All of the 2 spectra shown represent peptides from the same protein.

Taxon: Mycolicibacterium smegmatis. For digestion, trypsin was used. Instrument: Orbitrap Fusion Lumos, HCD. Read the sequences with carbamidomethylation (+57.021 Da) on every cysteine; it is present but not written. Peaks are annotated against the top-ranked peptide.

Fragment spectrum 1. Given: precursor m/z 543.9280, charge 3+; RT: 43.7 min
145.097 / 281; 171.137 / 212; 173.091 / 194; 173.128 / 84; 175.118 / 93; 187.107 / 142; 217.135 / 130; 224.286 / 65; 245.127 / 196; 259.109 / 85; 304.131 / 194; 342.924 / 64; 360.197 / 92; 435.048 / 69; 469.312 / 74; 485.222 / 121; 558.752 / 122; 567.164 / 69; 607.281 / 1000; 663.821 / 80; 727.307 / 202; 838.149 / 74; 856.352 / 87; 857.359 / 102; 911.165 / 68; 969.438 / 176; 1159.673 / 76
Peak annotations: 175.118 y1, 360.197 y3, 727.307 y6, 856.352 y7, 969.438 y8, 485.222 y8^2, 558.752 y9^2, 607.281 y10^2, 663.821 y11^2, 173.091 b2, 304.131 b3, 145.097 a2, 217.135 int(PF-CO), 245.127 int(PF)
Rank 1: TAMIPFLEHDDANR (secure, 99%)

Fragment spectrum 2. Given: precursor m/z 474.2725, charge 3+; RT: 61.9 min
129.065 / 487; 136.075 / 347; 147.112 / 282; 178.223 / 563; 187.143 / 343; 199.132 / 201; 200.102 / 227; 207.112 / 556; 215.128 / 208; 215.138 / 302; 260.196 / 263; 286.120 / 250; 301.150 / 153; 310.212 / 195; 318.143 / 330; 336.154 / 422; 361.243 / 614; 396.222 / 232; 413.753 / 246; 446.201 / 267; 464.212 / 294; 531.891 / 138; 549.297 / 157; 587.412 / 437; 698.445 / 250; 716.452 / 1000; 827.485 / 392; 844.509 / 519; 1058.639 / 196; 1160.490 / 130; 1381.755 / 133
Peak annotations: 147.112 y1, 260.196 y2, 361.243 y3, 587.412 y5, 716.452 y6, 844.509 y7, 1058.639 y9, 129.065 b2, 200.102 b3, 464.212 b5, 698.445 y6-H2O, 827.485 y7-NH3, 413.753 y7-H2O^2, 446.201 b5-H2O, 187.143 int(TL-CO), 215.138 int(TL), 318.143 int(AYT-H2O), 336.154 int(AYT), 136.075 imm Y
Rank 1: GAAYTLQELLTIK (secure, 99%)

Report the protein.
DNA-directed RNA polymerase subunit beta (rpoB, P60281).

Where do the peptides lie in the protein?
TAMIPFLEHDDANR (582-595), GAAYTLQELLTIK (1071-1083).

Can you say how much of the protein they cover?
Coverage: 27 of 1169 residues, 2%.